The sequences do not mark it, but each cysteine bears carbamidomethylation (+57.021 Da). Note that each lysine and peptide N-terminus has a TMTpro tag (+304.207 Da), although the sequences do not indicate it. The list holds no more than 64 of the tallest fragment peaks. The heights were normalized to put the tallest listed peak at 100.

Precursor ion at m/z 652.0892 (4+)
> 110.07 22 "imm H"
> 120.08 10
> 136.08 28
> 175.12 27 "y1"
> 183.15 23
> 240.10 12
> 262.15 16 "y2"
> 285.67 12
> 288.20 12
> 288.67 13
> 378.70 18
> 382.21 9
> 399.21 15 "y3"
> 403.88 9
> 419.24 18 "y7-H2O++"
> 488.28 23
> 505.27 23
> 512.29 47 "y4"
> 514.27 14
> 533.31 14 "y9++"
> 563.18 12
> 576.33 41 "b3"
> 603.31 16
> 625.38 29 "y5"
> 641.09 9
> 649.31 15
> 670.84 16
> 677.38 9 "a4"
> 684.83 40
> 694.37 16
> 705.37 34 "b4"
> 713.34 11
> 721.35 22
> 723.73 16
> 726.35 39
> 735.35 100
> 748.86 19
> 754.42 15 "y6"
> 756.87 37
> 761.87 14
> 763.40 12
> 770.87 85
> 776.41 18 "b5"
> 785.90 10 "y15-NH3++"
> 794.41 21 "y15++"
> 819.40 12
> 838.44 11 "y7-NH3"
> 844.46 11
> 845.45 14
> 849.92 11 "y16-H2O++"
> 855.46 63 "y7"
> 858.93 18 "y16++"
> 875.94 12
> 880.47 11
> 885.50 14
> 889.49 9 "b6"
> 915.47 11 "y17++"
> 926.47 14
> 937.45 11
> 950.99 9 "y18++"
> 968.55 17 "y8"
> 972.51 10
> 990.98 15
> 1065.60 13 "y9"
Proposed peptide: EAAEAIEAEGATAPLTELLHSR plus a sodium ion in place of a proton (+21.982 Da), site not determined (90%)
Protein's organism: Homo sapiens
Observed mass: 2604.328 Da

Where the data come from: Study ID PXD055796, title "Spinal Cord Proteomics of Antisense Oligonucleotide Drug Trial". Sample: Homo sapiens. The sample: run type: fraction series; material: spinal cord tissue; extract: high-pH reversed-phase peptide fraction; fraction: 56. Cleaved with trypsin. Spectra from Orbitrap Astral, fragmentation method HCD.